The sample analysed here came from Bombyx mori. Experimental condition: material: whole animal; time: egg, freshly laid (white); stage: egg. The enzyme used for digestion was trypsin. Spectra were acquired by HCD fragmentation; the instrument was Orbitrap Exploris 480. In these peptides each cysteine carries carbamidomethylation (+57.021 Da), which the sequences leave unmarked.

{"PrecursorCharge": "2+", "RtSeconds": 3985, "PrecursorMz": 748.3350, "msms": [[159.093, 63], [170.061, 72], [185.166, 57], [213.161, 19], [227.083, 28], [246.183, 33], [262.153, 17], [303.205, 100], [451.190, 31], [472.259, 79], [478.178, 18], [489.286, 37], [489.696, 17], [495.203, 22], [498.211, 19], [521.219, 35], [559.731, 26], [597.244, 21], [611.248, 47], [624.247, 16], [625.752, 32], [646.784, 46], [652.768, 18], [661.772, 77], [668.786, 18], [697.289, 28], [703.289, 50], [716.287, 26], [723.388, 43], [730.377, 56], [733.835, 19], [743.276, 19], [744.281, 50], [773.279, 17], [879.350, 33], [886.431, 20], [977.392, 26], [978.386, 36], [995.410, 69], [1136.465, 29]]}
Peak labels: 246.18 y_2 +VK; 303.21 y_3 +G; 489.29 y_4 +W; 723.39 y_6 +YA; 213.16 b_2 +VI; 773.28 b_7; 597.24 b_10(2+) +YAW; 625.75 b_11(2+) +G; 472.26 y_4-NH3; 185.17 a_2; 159.09 immonium W
Peptide call: VIGSPEHYAWGVK with an iron(III) ion in place of three protons (+52.911 Da) (unlocalised)
Probability correct: 40%
Neutral mass: 1494.655 Da